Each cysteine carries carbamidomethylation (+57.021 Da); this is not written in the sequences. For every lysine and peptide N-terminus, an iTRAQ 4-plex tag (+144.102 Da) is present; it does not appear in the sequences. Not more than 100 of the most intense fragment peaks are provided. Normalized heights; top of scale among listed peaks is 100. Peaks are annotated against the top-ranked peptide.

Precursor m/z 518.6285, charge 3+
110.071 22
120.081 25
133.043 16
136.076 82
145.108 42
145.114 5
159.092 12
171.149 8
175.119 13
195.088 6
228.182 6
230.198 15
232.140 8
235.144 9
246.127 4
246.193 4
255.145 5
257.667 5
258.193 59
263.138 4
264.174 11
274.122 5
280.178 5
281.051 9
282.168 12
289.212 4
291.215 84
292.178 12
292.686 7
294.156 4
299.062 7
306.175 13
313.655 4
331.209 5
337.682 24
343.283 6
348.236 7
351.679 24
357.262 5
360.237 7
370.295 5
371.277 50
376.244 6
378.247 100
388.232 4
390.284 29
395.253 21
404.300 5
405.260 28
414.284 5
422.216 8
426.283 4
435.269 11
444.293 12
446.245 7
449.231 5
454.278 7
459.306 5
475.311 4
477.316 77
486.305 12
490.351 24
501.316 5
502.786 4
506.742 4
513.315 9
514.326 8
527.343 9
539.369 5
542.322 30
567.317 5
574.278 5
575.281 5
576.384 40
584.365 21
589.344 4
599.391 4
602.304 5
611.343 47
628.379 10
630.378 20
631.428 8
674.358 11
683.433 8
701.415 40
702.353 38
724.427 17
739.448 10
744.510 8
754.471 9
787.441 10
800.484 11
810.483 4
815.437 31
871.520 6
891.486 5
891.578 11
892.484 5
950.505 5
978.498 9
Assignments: [(291.215, "y1+ +K"), (378.247, "y2+ +S"), (477.316, "y3+ +V"), (576.384, "y4+ +V"), (739.448, "y5+ +Y"), (282.168, "b1+ +H"), (395.253, "b2+ +L"), (542.322, "b3+ +F"), (702.353, "b4+ +C"), (351.679, "b4++"), (815.437, "b5+ +L"), (978.498, "b6+ +Y"), (360.237, "y2-H2O+"), (459.306, "y3-H2O+"), (514.326, "a3+"), (674.358, "a4+"), (787.441, "a5+"), (950.505, "a6+"), (235.144, "internal YV-CO"), (246.127, "internal CL-CO"), (263.138, "internal YV"), (274.122, "internal CL"), (110.071, "Imm-H"), (120.081, "Imm-F"), (133.043, "Imm-C(cam)"), (136.076, "Imm-Y"), (145.108, "intact tag")]
Possible sequences:
* HLFCLYVVSK: 99%
Explained intensity: 48%; Bonds covered: 9 of 9; Order not shown by the fragments: none

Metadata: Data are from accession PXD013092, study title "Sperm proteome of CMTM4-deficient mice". The sample analysed here came from Mus musculus. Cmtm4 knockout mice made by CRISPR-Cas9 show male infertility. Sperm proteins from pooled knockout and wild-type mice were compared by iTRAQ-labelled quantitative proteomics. Sample conditions: material: sperm; itraq mix: Cmtm4 knockout and wild type. Digest: trypsin. Which instrument? Q Exactive.